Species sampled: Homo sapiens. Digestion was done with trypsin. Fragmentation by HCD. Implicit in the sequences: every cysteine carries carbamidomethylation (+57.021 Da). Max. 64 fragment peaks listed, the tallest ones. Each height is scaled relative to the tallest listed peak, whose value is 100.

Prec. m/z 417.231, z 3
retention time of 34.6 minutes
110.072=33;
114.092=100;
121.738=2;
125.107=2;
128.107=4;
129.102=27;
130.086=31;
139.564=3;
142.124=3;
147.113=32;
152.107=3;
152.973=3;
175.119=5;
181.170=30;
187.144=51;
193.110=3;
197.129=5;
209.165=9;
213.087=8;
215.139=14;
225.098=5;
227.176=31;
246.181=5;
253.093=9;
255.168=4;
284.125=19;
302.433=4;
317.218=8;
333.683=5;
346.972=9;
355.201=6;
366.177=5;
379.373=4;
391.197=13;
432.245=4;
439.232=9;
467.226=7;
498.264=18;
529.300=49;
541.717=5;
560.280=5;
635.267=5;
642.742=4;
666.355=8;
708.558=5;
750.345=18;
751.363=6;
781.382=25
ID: [Acetyl]-VLTLDHPDAVK
Conf.: very high, 99%
Modifications: acetylation on the N-terminus
Bond coverage: 8 of 10
Protein match: Geranylgeranyl pyrophosphate synthase (GGPS1, O95749)
Location: 103-113
Precursor neutral mass: 1248.671 Da
Stretches of unproven order: V1-L2, T3-L4
Ions assigned: y1 (147.11); y2 (246.18); y3 (317.22); y4 (432.25); y5 (529.30); y6 (666.36); y6++ (333.68); y7 (781.38); y7++ (391.20); y9++ (498.26); b2 (255.17); y1-H2O (129.10); y1-NH3 (130.09); y8-NH3++ (439.23); a1 (114.09); a2 (227.18); int LT-CO (187.14); int LT-H2O (197.13); int PD (213.09); int LT (215.14); int DH-CO (225.10); int DH (253.09); int PDA (284.13); int LDH (366.18); int TLDH (467.23); imm H (110.07)